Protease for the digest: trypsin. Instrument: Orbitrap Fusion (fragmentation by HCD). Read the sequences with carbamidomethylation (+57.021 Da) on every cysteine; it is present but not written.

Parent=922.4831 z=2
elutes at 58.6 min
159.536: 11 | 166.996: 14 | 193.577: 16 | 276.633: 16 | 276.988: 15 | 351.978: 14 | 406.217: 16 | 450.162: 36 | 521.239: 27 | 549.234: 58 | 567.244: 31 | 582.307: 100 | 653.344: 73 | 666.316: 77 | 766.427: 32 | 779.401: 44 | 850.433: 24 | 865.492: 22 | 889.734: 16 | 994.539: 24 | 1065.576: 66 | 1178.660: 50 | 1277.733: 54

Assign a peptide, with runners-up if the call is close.
#1 [Gln->pyro-Glu]-QPDGSVVLAEVLAPYFR: very high

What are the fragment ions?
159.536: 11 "n/a" | 166.996: 14 "n/a" | 193.577: 16 "n/a" | 276.633: 16 "n/a" | 276.988: 15 "n/a" | 351.978: 14 "n/a" | 406.217: 16 "n/a" | 450.162: 36 "b5-18" | 521.239: 27 "n/a" | 549.234: 58 "b6-18" | 567.244: 31 "b6" | 582.307: 100 "y4" | 653.344: 73 "y5" | 666.316: 77 "b7" | 766.427: 32 "y6" | 779.401: 44 "b8" | 850.433: 24 "b9" | 865.492: 22 "y7" | 889.734: 16 "n/a" | 994.539: 24 "y8" | 1065.576: 66 "y9" | 1178.660: 50 "y10" | 1277.733: 54 "y11"

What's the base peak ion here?
The ion y4 gives the peak at m/z 582.307; it corresponds to the last 4 residues (PYFR), charge 1+.

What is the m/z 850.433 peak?
m/z 850.433 is b9: the first 9 residues (QPDGSVVLA), charge 1+.

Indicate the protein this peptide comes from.
Serine--tRNA ligase (serS, A0A0D8FR43), residues 413 to 429.

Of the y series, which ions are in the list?
y4, y5, y6, y7, y8, y9, y10 and y11.